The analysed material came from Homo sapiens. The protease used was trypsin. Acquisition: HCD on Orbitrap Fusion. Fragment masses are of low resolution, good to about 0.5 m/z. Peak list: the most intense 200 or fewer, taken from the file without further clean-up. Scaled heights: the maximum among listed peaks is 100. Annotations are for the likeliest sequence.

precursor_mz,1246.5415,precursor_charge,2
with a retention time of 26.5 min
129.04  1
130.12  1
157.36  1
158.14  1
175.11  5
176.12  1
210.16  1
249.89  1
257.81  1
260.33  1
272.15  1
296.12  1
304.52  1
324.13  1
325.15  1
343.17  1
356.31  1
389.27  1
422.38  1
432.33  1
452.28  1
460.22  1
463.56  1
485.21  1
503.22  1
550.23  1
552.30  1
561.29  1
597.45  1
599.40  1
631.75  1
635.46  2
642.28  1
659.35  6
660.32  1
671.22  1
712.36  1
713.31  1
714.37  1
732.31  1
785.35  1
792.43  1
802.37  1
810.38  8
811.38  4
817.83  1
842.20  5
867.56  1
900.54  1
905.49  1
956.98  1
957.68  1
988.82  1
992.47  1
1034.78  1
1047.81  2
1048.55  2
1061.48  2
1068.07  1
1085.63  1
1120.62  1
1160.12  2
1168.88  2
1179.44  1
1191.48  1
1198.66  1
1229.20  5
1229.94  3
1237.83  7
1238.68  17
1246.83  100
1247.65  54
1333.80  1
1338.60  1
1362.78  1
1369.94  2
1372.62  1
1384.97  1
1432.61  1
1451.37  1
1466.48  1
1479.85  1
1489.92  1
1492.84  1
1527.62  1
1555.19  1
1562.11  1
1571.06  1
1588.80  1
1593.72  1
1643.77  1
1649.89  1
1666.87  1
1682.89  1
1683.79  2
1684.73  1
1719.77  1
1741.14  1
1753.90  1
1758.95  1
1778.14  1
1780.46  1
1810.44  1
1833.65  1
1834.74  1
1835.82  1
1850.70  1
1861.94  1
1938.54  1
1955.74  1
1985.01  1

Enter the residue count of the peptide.
Length: 21 residues.

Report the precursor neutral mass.
Neutral mass: 2491.068 Da; formula: (m/z − 1.00728) × 2.

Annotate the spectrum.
{"175.11": "y1+", "432.33": "y3+", "659.35": "y5+", "905.49": "y7+", "1682.89": "y14+", "842.20": "y14++", "992.47": "y16++", "324.13": "b2+", "452.28": "b4+", "810.38": "b7+", "867.56": "b8+", "1061.48": "b10+", "1198.66": "b11+", "1833.65": "b16+", "642.28": "y5-NH3+", "1047.81": "y18-H2O++", "792.43": "b7-H2O+", "296.12": "a2+", "1237.83": "precursor-H2O++", "660.32": "y5+ isotope", "811.38": "b7+ isotope", "1834.74": "b16+ isotope"}

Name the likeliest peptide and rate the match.
HWGAGWDGGHHYPEMDARQER [99%]